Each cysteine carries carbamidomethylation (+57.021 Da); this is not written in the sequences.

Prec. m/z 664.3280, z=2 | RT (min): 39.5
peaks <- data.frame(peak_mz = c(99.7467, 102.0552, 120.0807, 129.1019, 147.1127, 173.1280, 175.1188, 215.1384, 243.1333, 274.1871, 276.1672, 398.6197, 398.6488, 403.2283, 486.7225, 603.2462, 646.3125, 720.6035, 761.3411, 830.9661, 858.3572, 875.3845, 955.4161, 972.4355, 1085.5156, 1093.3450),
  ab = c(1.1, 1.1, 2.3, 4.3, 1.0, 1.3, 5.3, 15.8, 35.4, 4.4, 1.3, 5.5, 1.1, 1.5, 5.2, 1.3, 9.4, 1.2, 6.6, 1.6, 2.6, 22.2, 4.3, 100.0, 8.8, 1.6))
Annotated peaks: y8 = 972.44, b2 = 243.13, y7 = 875.38, a2 = 215.14, y5 = 646.31, y9 = 1085.52, y6 = 761.34, y1 = 175.12, y8 2+ = 486.72, y2 = 274.19, y8-NH3 = 955.42, y7-NH3 = 858.36, y3 = 403.23, E immonium = 102.06
Best match: IEIPNDNEEVR (99%)
Elemental formula: C55H90N16O22 | Precursor error: -0.1 ppm | Bonds covered: 8 of 10 | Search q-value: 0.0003 | Source protein: Smp_200800 (G4V9Y2) | Location: 33-43

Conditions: The origin of the sample is Schistosoma mansoni. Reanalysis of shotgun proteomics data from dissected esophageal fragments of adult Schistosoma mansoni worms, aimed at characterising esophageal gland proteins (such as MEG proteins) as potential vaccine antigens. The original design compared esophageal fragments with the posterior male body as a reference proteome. Recorded for this sample: material: esophageal fragment of adult worm; time: adult, 45 days after mouse infection. The proteins were cleaved with trypsin. For these measurements the instrument was Q Exactive HF.